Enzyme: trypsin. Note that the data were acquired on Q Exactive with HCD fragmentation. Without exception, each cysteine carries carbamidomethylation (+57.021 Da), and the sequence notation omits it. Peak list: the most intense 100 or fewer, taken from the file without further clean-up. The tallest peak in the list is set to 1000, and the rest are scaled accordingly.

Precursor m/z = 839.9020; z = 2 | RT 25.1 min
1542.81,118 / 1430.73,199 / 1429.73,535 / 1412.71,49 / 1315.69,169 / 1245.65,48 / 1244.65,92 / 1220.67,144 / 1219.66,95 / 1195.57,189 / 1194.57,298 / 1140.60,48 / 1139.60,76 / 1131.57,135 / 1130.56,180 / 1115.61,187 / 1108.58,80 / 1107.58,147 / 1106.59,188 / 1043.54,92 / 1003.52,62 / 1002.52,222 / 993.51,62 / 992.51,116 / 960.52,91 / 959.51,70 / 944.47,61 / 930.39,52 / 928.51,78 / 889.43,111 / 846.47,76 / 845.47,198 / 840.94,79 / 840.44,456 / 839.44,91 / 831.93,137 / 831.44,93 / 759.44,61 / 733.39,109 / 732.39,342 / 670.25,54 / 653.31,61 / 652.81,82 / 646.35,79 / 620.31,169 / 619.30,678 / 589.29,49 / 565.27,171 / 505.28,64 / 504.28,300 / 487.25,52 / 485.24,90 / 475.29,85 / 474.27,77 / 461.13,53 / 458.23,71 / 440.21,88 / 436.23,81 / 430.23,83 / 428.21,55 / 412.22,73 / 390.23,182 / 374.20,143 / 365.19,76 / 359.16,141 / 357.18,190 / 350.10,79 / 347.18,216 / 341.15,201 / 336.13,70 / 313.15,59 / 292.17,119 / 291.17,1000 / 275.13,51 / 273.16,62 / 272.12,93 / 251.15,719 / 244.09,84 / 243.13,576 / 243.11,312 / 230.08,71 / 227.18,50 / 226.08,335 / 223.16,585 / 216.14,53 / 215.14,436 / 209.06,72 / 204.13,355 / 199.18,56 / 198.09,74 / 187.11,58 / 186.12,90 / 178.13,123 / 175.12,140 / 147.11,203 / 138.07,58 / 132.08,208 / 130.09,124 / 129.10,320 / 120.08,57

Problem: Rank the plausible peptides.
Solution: LENQSDM(+15.99)LIDNVSGK - 99%

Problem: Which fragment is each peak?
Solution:
147.11	y1
204.13	y2
291.17	y3
390.23	y4
504.28	y5
619.30	y6
732.39	y7
845.47	y8
992.51	y9
1194.57	y11
243.13	b2
357.18	b3
485.24	b4
129.10	y1-18
130.09	y1-17
186.12	y2-18
187.11	y2-17
273.16	y3-18
487.25	y5-17
928.51	y9-64
1043.54	y10-64
652.81	y12-18(2+)
930.39	b8-17
215.14	a2
350.10	SDM(+15.99) internal
216.14	a2 13C
292.17	y3 13C
505.28	y5 13C
620.31	y6 13C
653.31	y12-18(2+) 13C
733.39	y7 13C
846.47	y8 13C
993.51	y9 13C
1195.57	y11 13C

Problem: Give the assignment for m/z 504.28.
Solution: At m/z 504.28 the ion is y5, which denotes the last 5 residues (NVSGK), charge 1+.

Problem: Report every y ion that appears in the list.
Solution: y1, y2, y3, y4, y5, y6, y7, y8, y9 and y11.